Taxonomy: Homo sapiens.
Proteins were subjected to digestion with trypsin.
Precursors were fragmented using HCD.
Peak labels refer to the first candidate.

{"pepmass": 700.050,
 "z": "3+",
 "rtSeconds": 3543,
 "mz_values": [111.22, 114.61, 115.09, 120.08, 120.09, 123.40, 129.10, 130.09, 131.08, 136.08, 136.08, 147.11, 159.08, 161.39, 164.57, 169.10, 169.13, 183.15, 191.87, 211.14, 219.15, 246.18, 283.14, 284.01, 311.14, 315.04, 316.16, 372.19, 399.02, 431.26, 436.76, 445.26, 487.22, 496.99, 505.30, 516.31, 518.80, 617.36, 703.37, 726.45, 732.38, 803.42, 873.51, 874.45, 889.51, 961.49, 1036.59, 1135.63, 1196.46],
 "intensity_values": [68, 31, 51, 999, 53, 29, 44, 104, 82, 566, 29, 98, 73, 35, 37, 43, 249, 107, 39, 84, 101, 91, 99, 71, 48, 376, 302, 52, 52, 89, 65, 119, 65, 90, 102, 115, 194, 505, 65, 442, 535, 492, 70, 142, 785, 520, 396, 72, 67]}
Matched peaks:
m/z 147.11: y1 +K
m/z 246.18: y2 +V
m/z 617.36: y6
m/z 732.38: y7 +D
m/z 803.42: y8 +A
m/z 874.45: y9 +A
m/z 961.49: y10 +S
m/z 129.10: y1-H2O
m/z 130.09: y1-NH3
m/z 131.08: internal-SA-CO
m/z 159.08: internal-SA
m/z 183.15: internal-LP-CO
m/z 211.14: internal-LP
m/z 283.14: internal-YF-CO
m/z 311.14: internal-YF
m/z 372.19: internal-GTNV
m/z 120.08: imm. F
m/z 136.08: imm. Y
Putative peptide: (+42.01)-KFSLPLYFVSAADGTNVVK 80% / K(+42.01)FSLPLYFVSAADGTNVVK 5%